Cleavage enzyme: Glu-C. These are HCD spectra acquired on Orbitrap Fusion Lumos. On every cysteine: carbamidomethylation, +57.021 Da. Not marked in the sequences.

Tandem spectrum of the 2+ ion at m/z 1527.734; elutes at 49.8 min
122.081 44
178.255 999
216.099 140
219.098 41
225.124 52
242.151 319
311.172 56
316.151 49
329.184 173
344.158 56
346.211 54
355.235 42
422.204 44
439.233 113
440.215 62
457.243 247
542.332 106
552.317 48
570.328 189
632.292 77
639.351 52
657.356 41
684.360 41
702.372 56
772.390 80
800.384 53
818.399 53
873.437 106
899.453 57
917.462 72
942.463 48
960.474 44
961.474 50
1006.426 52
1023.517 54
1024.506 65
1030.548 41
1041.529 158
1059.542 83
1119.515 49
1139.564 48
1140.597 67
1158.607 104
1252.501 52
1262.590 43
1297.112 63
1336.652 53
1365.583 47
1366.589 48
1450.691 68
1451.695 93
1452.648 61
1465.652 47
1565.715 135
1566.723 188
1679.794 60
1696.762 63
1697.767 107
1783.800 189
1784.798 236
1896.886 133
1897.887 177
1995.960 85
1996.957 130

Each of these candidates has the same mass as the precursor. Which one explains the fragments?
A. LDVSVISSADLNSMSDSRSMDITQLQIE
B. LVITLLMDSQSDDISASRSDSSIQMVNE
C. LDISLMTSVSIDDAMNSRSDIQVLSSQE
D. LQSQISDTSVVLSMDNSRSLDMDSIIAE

LQSQISDTSVVLSMDNSRSLDMDSIIAE, listed as D. Tally of matched b and y ions: 0 for A, 0 for B, 0 for C and 18 for D.

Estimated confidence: firm, 99%
Peak assignments:
* 216.099 = int(QS)
* 219.098 = y2
* 225.124 = b2-NH3
* 242.151 = b2
* 311.172 = b3-H2O
* 316.151 = int(ISD)
* 329.184 = b3
* 344.158 = int(QSQ)
* 439.233 = b4-H2O
* 440.215 = b4-NH3
* 457.243 = b4
* 542.332 = a5
* 552.317 = b5-H2O
* 570.328 = b5
* 639.351 = b6-H2O
* 657.356 = b6
* 772.390 = b7
* 873.437 = b8
* 942.463 = b9-H2O
* 960.474 = b9
* 961.474 = b9 iso1
* 1041.529 = b10-H2O
* 1059.542 = b10
* 1140.597 = b11-H2O
* 1158.607 = b11
* 1297.112 = b24-NH3 2+
* 1336.652 = y12
* 1450.691 = y13
* 1451.695 = y13 iso1
* 1565.715 = y14
* 1566.723 = y14 iso1
* 1696.762 = y15
* 1697.767 = y15 iso1
* 1783.800 = y16
* 1784.798 = y16 iso1
* 1896.886 = y17
* 1897.887 = y17 iso1
* 1995.960 = y18
* 1996.957 = y18 iso1